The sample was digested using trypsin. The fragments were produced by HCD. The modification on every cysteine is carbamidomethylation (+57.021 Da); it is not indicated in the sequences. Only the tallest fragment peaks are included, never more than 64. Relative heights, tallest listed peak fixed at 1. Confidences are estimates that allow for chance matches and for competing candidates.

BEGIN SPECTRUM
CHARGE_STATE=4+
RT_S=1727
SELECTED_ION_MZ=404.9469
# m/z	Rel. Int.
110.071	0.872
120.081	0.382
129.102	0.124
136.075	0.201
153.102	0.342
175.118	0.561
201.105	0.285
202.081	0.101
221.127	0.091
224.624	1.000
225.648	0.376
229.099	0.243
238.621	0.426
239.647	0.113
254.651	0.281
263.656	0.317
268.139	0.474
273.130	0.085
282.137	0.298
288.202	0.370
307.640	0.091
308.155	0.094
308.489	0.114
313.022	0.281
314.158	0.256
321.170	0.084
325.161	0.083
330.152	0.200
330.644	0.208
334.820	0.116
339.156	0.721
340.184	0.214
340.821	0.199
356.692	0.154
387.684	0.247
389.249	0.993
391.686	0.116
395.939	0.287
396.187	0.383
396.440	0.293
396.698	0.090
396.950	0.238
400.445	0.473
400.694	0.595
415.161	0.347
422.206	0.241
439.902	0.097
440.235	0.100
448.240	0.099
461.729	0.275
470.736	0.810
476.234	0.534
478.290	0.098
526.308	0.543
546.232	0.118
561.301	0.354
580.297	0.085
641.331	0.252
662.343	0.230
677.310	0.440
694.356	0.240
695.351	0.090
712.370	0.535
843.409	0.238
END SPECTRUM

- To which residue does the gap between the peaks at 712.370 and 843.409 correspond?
  The gap equals 131.039 and corresponds to methionine (M), which has a residue mass of 131.040.

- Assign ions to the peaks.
  175.118 y1+ +R, 288.202 y2+ +L, 389.249 y3+ +T, 526.308 y4+ +H, 263.656 y4++, 641.331 y5+ +D, 321.170 y5++, 712.370 y6+ +A, 356.692 y6++, 843.409 y7+ +M, 422.206 y7++, 470.736 y8++ +P, 314.158 y8+++, 268.139 b2+ +[Gln->pyro-Glu]-QR, 476.234 b4+ +AH, 238.621 b4++, 282.137 b5++ +S, 677.310 b6+ +N, 339.156 b6++, 387.684 b7++ +P, 546.232 b10++ +MAD, 254.651 y4-H2O++, 694.356 y6-H2O+, 695.351 y6-NH3+, 461.729 y8-H2O++, 273.130 b5-H2O++, 330.152 b6-H2O++, 330.644 b6-NH3++, 448.240 a4+, 400.445 precursor-H2O++++, 400.694 precursor-NH3++++, 201.105 int PM-CO, 202.081 int SN, 229.099 int PM, 415.161 int PMAD, 110.071 imm(H)

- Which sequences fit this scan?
  [Gln->pyro-Glu]-QRAHSNPMADHTLR (0.99)

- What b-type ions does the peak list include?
  b2, b4, b5, b6, b7 and b10.

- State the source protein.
  tRNA (guanine-N(7)-)-methyltransferase (METTL1, Q9UBP6), residues 23 to 36.